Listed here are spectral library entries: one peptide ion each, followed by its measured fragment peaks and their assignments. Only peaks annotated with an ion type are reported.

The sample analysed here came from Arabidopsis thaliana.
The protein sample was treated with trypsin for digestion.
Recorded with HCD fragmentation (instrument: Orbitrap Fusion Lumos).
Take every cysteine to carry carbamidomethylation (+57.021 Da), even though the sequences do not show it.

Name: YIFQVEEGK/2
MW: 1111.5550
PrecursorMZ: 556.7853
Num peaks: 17
120.080 31 imm F
129.102 28 y1-H2O
130.086 10 y1-NH3
136.075 100 imm Y
147.112 14 y1
201.123 9 int(VE-CO)
204.134 14 y2
229.117 8 int(VE)
249.159 100 a2
276.134 23 int(FQ)
277.154 25 b2
333.176 15 y3
462.220 17 y4
561.286 37 y5
672.323 16 y6-NH3
689.344 10 y6
836.412 64 y7
Estimated confidence: 99%

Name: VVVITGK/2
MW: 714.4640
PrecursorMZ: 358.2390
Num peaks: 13
129.102 66 y1-H2O
130.086 23 y1-NH3
147.112 41 y1
171.149 92 a2
186.123 10 y2-H2O
199.143 34 b2
201.122 9 y4-NH3^2
204.134 54 y2
287.172 7 y3-H2O
305.182 100 y3
418.266 23 y4
517.333 30 y5
616.407 9 y6
Estimated confidence: 99%

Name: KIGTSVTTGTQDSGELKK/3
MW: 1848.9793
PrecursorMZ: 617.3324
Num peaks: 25
129.102 100 y1-H2O
130.086 14 y1-NH3
147.113 19 y1
242.186 19 b2
275.207 14 y2
388.291 12 y3
443.739 21 y8-H2O^2
574.353 18 y5
586.358 24 b6
611.329 9 parent-H2O^3
611.662 12 parent-NH3^3
661.387 37 y6
669.391 24 b7-H2O
687.403 17 b7
776.414 70 y7
788.450 14 b8
845.472 16 b9
861.451 17 y17^2
887.444 27 y8-NH3
904.466 19 y8
946.520 13 b10
1005.518 11 y9
1062.537 26 y10
1163.590 20 y11
1264.644 13 y12
Estimated confidence: 99%

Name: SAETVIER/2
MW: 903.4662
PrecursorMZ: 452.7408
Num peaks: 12
112.087 8 imm R-NH3
131.081 59 a2
158.091 15 y1-NH3
159.076 35 b2
175.118 100 y1
304.160 15 y2
400.218 7 y3-NH3
417.246 34 y3
516.314 26 y4
617.361 55 y5
728.396 14 y6-H2O
746.402 41 y6
Estimated confidence: 99%